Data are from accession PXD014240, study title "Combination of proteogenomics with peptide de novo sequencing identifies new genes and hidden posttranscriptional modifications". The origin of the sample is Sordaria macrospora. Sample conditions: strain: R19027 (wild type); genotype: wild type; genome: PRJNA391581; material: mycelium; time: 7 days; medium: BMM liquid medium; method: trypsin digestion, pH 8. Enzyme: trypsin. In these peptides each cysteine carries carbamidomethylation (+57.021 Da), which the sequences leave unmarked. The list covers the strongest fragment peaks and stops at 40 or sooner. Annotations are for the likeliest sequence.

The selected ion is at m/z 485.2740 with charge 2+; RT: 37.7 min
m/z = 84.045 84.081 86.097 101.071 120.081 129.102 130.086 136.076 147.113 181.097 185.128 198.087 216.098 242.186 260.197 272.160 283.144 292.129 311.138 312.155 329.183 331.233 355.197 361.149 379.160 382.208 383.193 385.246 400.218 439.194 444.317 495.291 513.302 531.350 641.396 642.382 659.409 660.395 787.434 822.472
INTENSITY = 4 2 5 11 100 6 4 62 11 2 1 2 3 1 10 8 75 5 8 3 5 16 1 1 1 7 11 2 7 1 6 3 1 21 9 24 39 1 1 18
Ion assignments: imm Q-NH3 (84.045), imm K-NH3 (84.081), imm L/I (86.097), imm Q (101.071), imm F (120.081), y1-H2O (129.102), y1-NH3 (130.086), imm Y (136.076), y1 (147.113), IA internal (185.128), QS-H2O internal (198.087), QS internal (216.098), y2-H2O (242.186), y2 (260.197), SIA internal (272.160), a2 (283.144), YQ internal (292.129), b2 (311.138), QSI internal (329.183), y3 (331.233), YQS-H2O internal (361.149), YQS internal (379.160), SIAL internal (385.246), QSIA internal (400.218), b3 (439.194), y4 (444.317), y5 (531.350), y6-H2O (641.396), y6-NH3 (642.382), y6 (659.409), y7 (822.472)
Putative IDs:
#1 FYQSIALK (99%)
Modified residues: none
Mass error: +0.3 ppm
Cleavages seen: 7 of 7
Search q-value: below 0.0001
From protein: Glutaminase GtaA (SMACR_06286, A0A8S8ZZ04)
Protein positions: 596-603
Organism: Sordaria macrospora
Neutral mass: 968.533 Da
Residues the ladder does not order: none